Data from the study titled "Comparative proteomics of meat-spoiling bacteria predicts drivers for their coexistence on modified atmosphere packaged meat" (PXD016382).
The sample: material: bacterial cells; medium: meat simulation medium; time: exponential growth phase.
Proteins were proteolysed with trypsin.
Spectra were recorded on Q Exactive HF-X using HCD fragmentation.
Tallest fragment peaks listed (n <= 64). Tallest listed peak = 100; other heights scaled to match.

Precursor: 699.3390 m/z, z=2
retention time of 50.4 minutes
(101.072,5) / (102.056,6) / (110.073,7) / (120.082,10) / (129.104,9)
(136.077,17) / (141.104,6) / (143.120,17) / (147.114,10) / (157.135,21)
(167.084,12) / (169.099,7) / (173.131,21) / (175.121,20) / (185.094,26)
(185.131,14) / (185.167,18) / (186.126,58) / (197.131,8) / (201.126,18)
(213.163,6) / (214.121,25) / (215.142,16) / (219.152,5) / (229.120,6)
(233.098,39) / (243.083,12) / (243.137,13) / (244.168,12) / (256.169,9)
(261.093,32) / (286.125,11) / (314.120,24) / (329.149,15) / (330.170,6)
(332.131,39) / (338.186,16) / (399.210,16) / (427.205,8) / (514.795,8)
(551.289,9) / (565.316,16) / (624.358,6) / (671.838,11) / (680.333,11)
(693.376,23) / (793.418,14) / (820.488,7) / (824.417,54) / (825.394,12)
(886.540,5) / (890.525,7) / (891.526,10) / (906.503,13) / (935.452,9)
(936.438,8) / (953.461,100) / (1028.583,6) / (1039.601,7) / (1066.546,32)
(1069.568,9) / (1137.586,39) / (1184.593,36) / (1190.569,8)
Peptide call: EMAIEMQNLYR (prob. 99%)
PTMs: none
Chemical formula: C59H96N16O19S2
Protein match: PTS cellobiose transporter subunit IIA (KII88_03080, A0AB35FXZ0)
Residues whose order the peaks leave open: E1-M2, N8-L9
Labelled peaks: {"y1": 175.121, "y2": 338.186, "y4": 565.316, "y5": 693.376, "y6": 824.417, "y7": 953.461, "y8": 1066.546, "y9": 1137.586, "b2": 261.093, "b3": 332.131, "y7-H2O": 935.452, "y7-NH3": 936.438, "b2-H2O": 243.083, "b3-H2O": 314.120, "b4-H2O": 427.205, "a1": 102.056, "a2": 233.098, "internal AI-CO": 157.135, "internal AI": 185.131, "internal IE-CO": 215.142, "internal IE": 243.137, "imm(Q)": 101.072, "imm(Y)": 136.077}
Probable co-eluting peptide: NVDYLIEYGSPK, 2+, precursor 699.36. Ions: y1 147.114, b2 214.121, y2 244.168, b3 329.149, y5 551.289, y6 680.333, y7 793.418, y8 906.503, y9 1069.568, y10 1184.593